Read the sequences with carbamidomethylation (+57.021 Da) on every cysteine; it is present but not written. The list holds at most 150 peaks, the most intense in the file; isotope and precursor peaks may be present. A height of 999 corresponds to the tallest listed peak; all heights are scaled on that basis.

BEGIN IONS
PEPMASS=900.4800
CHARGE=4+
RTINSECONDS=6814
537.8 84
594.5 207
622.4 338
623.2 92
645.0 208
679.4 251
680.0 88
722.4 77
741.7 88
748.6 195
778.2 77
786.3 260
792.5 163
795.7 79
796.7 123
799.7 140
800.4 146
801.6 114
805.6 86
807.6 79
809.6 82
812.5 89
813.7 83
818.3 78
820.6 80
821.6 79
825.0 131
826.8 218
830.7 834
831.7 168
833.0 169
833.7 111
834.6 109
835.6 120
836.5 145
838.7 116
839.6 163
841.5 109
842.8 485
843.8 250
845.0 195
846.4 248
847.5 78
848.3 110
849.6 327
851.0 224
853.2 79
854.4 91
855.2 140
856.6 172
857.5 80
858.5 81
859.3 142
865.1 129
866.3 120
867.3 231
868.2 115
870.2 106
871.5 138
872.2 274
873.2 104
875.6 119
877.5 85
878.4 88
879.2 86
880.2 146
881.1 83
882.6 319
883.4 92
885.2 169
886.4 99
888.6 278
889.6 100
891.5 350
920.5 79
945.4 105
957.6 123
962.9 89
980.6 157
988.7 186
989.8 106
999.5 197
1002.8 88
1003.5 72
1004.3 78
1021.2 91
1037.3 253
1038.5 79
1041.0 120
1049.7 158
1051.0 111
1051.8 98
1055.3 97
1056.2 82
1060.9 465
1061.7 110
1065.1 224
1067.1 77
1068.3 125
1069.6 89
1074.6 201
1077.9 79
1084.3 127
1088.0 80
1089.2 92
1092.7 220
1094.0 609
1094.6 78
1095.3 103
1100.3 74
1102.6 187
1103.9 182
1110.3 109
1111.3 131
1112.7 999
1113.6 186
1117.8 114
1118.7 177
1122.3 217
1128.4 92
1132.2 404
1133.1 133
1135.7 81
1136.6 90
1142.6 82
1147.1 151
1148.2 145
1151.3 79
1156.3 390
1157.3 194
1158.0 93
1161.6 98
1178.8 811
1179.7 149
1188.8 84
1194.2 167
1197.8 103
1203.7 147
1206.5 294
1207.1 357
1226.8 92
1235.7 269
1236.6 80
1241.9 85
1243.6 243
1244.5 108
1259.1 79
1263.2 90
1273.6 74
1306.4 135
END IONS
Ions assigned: y8 at 891.5, y12 at 1243.6, y12²⁺ at 622.4, y19²⁺ at 957.6, y22²⁺ +PNV at 1112.7, y23²⁺ +S at 1156.3, y25²⁺ +IT at 1263.2, y25³⁺ at 842.8, y30³⁺ at 1004.3, b8 at 846.4, b9 +V at 945.4, b10 +E at 1074.6, b22²⁺ at 1122.3, b23²⁺ +L at 1178.8, b32³⁺ at 1060.9, y7 or y15²⁺ at 792.5, b8 iso1 at 847.5, y12 iso1 at 1244.5
Peptide call: HIQIPSGIVEITSPNVGTDGRALPGTPVASSQPRF, probability 0.90
Modifications: none
Mass error: +0.2 ppm
Intensity explained: 22%
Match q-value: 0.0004
Protein match: Immunoglobulin superfamily containing leucine-rich repeat protein (ISLR, O14498)
Protein positions: 270-304
Species: Homo sapiens
Stretches of unproven order: H1-P5, S6-I8, I11-T12, P14-V16, G17-A22, P24-P27, V28-Q32, P33-F35

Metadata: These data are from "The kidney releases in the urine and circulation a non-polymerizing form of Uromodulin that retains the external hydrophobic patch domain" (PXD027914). The sample was obtained from Homo sapiens. Sample details: method: Orbitrap Fusion Lumos, chymotrypsin digest, CID. Protease: chymotrypsin. Fragmented using CID. MS2 resolution: low (0.5 m/z tolerance).